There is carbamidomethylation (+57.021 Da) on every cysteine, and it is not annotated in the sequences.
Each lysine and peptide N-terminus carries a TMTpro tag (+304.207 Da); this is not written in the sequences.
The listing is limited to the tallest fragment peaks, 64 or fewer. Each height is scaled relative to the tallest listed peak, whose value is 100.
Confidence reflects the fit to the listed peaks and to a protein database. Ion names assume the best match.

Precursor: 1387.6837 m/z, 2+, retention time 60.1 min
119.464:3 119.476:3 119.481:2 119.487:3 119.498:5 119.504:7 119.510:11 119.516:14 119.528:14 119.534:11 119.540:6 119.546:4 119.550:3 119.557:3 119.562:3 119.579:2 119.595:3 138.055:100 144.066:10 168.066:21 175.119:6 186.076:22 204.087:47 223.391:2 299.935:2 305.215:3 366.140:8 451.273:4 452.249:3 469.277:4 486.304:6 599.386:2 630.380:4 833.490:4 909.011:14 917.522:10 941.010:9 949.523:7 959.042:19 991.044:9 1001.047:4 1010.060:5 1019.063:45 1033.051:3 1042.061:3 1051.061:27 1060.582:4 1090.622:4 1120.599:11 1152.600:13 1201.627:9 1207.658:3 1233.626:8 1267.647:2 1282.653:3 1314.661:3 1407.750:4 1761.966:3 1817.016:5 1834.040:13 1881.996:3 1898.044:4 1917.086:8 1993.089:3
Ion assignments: y1 +R 175.119; y4 +PTL 486.304; y5 +L 599.386; y7 +SF 833.490; y10 +GSL 1090.622; b1 +M(ox) 452.249; b8 1152.600; y4-NH3 469.277; b3-CH4SO 630.380; oxonium HexNAc fragment 138.055; oxonium HexNAc fragment 144.066; oxonium HexNAc-2H2O 168.066; oxonium HexNAc-H2O 186.076; oxonium HexNAc 204.087; oxonium HexHexNAc 366.140; Y0^2+ 949.523; Y1^2+ 1051.061; Y3^2+ 1233.626; Y4^2+ 1314.661; Y0 1898.044; cleaved tag 305.215
Possible identities: {"M(ox)IENGSLSFLPTLR with an N-glycan of about 876 Da, composition not settled": "90%"}
Precursor neutral mass: 2773.353 Da

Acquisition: The sample analysed here came from Homo sapiens. Sample conditions: material: aortic valve leaflet; extract: guanidine HCl extract, glycopeptide enriched (HILIC-Z); multiplexed groups: control valve, noncalcified and calcified regions of diseased valve, pooled reference. Digest: trypsin. Mass spectrometer: Orbitrap Ascend. Fragmentation method: HCD.